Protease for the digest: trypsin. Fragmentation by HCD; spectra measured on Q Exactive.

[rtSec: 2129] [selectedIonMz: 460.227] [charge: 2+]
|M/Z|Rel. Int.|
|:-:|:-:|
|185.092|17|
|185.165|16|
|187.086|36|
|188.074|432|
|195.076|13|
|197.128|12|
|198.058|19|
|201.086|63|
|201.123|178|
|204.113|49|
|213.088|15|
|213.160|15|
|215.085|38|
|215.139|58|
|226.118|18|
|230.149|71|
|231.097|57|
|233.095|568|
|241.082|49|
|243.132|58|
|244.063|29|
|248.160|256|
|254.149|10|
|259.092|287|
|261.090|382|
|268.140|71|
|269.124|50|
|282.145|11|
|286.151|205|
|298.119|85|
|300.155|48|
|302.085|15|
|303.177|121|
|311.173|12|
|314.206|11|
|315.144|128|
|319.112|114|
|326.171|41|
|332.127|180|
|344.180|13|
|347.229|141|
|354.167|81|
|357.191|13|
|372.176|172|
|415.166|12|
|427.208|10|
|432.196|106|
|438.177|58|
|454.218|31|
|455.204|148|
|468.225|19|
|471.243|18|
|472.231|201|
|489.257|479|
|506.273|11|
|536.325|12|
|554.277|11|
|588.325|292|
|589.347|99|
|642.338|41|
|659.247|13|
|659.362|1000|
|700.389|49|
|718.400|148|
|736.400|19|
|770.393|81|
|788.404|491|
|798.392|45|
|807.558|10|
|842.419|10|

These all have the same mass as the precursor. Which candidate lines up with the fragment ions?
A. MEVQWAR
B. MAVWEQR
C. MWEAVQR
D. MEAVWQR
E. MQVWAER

Answer: D
Match counts for b and y ions: 3 for A, 2 for B, 2 for C, 7 for D and 1 for E.

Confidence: secure
Peak identities: 303.177 -> y2 | 489.257 -> y3 | 588.325 -> y4 | 659.362 -> y5 | 788.404 -> y6 | 261.090 -> b2 | 332.127 -> b3 | 286.151 -> y2-NH3 | 471.243 -> y3-H2O | 472.231 -> y3-NH3 | 642.338 -> y5-NH3 | 770.393 -> y6-H2O | 233.095 -> a2 | 201.086 -> internal EA | 282.145 -> internal EAV-H2O | 300.155 -> internal EAV | 315.144 -> internal WQ | 357.191 -> internal AVW